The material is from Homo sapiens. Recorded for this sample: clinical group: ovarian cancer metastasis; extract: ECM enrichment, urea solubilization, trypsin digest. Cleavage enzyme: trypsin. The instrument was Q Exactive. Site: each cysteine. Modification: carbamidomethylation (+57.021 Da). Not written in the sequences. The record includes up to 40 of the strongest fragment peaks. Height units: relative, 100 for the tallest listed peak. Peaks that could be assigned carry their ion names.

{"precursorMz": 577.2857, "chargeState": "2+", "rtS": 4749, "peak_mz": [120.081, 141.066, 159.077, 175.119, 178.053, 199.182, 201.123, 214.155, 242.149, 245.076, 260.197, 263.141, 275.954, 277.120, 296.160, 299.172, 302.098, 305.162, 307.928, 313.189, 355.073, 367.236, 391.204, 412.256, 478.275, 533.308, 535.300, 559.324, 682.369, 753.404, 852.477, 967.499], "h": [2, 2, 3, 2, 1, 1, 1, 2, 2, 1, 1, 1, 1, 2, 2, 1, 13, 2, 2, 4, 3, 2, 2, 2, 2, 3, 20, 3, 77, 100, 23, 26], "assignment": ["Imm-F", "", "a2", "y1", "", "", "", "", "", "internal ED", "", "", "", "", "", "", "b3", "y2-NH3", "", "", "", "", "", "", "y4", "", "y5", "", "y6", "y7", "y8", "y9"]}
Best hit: GEDVAFGGVFR (confidence 99%)
Mods: none; Calculated mass: 1152.5564 Da; Precursor mass error: +0.4 ppm; Matched intensity: 87%; Backbone bonds with an ion: 7 of 10; Source protein: 2-oxoisovalerate dehydrogenase subunit beta, mitochondrial (BCKDHB, P21953); Residues: 95-105; Species: Homo sapiens; Observed mass: 1152.557 Da; Residues whose order the peaks leave open: G1-E2, G8-F10